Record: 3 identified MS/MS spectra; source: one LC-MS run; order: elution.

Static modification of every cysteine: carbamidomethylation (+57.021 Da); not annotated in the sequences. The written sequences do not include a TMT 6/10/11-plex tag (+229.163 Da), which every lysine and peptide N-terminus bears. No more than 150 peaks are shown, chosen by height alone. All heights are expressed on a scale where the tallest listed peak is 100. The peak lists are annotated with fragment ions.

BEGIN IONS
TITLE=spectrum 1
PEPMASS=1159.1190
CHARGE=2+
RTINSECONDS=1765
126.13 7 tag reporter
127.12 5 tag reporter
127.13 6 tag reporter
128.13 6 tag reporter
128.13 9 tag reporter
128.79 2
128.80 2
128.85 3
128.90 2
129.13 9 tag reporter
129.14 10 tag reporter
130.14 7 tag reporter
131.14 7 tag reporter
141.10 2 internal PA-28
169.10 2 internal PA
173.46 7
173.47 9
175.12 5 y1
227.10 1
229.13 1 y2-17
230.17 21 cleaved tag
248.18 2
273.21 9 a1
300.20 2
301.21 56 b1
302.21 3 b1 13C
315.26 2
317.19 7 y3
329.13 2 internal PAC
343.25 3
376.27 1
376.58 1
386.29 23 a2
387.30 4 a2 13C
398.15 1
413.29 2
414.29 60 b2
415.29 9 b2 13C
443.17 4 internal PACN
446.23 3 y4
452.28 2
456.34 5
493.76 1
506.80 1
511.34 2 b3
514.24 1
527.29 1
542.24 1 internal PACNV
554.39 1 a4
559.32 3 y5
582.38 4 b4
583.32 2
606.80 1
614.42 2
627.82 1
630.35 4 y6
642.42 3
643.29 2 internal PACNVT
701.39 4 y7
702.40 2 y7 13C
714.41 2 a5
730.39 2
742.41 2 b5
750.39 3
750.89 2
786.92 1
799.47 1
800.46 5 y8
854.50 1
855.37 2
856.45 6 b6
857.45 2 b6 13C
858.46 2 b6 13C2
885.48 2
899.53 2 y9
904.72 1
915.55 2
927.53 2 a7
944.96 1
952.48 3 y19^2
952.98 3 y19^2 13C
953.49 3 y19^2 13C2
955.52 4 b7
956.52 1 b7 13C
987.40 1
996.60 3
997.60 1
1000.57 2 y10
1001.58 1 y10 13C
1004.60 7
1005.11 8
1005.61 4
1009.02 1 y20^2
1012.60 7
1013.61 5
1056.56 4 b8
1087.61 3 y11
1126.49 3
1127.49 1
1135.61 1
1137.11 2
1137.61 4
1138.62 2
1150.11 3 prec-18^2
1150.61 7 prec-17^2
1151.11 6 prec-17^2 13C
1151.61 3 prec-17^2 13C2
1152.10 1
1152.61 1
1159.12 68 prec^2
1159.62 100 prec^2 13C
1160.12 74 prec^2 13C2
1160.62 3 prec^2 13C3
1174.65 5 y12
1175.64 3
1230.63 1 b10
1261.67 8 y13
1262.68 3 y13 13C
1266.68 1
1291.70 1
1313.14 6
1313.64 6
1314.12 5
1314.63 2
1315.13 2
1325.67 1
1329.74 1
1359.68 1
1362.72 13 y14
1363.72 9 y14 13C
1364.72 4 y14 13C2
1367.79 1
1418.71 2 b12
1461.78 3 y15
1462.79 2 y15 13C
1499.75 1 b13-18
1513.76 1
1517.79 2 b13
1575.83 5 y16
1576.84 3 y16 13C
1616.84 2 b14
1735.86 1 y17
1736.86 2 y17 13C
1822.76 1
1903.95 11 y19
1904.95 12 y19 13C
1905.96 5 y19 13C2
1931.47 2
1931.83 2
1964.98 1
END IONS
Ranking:
1. AIPACNVTSSSTVVAALEAAR, 99%
Molecular formula: C95[13C]4H170N27[15N]O33S
Bond coverage: 19 of 20
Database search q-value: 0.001
Protein: Fructose-bisphosphate aldolase (CTHT_0050360, G0SD09)
Protein's organism: Chaetomium thermophilum

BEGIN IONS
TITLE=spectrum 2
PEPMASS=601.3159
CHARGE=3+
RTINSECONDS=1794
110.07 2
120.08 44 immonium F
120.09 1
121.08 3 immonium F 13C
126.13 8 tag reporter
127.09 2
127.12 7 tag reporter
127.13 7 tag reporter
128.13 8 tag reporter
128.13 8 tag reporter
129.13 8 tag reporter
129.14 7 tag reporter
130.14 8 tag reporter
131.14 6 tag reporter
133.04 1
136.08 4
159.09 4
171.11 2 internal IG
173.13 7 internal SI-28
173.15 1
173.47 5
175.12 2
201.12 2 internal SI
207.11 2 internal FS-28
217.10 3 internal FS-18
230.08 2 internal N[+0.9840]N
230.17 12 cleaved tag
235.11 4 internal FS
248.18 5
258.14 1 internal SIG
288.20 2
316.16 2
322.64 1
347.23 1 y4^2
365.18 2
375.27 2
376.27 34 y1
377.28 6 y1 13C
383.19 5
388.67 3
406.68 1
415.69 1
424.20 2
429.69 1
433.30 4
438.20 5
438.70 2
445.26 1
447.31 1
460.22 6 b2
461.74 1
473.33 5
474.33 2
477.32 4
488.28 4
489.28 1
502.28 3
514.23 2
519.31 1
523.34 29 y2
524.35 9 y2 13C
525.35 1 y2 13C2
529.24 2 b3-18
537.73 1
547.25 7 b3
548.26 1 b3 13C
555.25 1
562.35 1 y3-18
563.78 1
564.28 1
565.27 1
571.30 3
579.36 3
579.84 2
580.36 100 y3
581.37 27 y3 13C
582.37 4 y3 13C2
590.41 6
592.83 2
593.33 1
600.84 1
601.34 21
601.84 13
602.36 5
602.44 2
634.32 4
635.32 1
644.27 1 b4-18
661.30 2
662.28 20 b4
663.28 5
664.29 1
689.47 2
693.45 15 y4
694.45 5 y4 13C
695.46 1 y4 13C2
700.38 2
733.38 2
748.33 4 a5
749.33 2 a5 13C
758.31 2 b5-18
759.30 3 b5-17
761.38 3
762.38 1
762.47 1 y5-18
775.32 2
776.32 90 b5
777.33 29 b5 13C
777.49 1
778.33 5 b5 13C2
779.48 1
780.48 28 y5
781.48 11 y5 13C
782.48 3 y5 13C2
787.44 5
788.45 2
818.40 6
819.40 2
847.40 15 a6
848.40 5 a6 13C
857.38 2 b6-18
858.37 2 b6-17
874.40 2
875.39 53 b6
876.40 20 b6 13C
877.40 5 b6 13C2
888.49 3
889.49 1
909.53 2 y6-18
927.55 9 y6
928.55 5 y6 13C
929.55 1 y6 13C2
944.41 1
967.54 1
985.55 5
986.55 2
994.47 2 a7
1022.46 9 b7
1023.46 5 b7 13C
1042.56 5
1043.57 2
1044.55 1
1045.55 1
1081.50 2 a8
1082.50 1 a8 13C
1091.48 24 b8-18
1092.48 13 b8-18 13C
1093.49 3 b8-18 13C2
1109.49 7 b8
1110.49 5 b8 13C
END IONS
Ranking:
1. DDSN[+0.9840]NVFSIGFK, 95%
2. DDSNN[+0.9840]VFSIGFK, 5%
The doubt is over which residue is modified.
Molecular formula: C75[13C]8H126N16[15N]2O26
Bond coverage: 10 of 11
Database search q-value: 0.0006
Protein: Presequence protease, mitochondrial (CTHT_0066280, G0SGG8)
Protein's organism: Chaetomium thermophilum

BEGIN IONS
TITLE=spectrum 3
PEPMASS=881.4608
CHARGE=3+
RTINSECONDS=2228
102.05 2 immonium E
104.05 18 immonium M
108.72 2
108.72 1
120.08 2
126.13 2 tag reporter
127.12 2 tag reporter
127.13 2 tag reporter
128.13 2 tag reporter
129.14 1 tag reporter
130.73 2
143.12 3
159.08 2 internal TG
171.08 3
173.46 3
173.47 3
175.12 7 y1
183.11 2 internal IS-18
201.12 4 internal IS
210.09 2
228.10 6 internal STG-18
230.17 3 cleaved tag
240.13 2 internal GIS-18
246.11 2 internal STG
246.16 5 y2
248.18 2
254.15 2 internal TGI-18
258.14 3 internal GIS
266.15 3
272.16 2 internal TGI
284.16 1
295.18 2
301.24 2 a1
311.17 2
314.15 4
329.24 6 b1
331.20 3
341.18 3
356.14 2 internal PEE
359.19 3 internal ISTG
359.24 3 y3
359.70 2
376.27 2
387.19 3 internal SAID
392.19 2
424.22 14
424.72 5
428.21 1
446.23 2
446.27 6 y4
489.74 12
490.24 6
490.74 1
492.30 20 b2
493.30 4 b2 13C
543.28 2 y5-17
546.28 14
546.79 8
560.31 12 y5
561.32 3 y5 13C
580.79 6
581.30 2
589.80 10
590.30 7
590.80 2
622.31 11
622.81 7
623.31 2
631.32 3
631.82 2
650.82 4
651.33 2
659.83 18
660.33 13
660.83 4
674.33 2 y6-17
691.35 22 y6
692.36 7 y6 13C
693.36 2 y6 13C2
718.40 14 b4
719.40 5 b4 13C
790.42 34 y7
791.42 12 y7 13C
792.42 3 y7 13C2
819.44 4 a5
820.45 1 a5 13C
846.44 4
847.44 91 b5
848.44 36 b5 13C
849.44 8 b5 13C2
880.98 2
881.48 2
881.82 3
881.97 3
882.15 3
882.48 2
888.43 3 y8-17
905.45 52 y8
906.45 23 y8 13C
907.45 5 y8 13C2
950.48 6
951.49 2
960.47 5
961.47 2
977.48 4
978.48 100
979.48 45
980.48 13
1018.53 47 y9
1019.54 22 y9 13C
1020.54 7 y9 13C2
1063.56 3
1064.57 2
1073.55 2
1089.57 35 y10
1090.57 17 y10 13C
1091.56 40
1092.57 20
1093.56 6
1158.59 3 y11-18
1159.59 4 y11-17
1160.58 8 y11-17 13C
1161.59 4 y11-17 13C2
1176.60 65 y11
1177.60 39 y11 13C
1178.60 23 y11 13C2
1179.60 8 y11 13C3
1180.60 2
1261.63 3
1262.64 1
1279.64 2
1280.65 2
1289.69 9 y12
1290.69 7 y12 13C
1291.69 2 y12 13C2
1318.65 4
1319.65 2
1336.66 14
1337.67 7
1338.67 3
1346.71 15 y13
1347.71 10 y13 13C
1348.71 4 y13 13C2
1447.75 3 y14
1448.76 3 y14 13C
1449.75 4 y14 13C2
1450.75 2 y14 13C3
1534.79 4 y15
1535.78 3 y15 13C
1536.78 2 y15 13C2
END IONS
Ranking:
1. VYPEEM[+15.9949]ISTGISAIDVMNSIAR isolated at M+1, 90%
Molecular formula: C111[13C]4H190N27[15N]O38S2
Bond coverage: 19 of 21
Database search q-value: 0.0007
Protein: Vacuolar proton pump subunit B (CTHT_0005300, G0RY39)
Protein's organism: Chaetomium thermophilum

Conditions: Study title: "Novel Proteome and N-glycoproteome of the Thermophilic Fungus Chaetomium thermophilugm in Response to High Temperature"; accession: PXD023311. Sample organism: Thermochaetoides thermophila. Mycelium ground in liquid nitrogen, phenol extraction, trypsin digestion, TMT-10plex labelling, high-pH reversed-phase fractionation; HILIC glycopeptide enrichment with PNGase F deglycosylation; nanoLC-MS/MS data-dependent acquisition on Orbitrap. Experimental condition: strain: CGMCC 3.17990; material: mycelium; medium: CCM medium; time: 3 days growth; temperature: 30, 50 and 55 °C mixed in one TMT set; fraction: 14. Cleavage enzyme: trypsin. The fragmentation method was HCD, and the measurements were made on Q Exactive Plus.